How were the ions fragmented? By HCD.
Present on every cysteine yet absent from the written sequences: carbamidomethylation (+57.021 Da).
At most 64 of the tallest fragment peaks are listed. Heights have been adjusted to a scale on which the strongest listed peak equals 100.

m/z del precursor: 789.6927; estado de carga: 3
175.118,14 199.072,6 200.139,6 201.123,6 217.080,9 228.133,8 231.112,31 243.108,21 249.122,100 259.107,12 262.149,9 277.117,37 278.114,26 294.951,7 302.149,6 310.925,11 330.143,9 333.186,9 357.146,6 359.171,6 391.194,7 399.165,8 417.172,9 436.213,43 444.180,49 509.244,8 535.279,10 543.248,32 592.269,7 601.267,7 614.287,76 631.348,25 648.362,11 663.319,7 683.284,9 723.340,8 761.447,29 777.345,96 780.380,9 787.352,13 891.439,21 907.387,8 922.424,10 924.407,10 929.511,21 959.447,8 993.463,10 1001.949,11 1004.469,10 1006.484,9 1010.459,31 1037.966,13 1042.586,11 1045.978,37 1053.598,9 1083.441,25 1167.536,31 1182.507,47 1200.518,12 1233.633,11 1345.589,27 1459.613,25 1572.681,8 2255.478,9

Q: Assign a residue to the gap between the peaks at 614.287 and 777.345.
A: They sit 163.058 apart, and that matches tyrosine (Y) (residue mass 163.063).

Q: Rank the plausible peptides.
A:
  EFASENTNHAVYNLYAVSNHS (confidence 99%)

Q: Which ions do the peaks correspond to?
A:
199.072  internal SE-H2O
200.139  internal NL-CO
217.080  internal SE
228.133  internal NL
243.108  y2
249.122  a2
259.107  b2-H2O
277.117  b2
278.114  internal YN
330.143  b3-H2O
357.146  y3
391.194  internal YNL
417.172  b4-H2O
444.180  y4
543.248  y5
614.287  y6
777.345  y7
787.352  b14-NH3(2+)
1001.949  y18-NH3(2+)
1004.469  y9
1010.459  y18(2+)
1045.978  y19(2+)
1083.441  b10-H2O
1167.536  y10
1182.507  b11-H2O
1200.518  b11
1345.589  b12-H2O
1459.613  b13-H2O
1572.681  b14-H2O

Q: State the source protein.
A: Ubiquitin carboxyl-terminal hydrolase 2 (USP2, O75604), residues 530 to 550.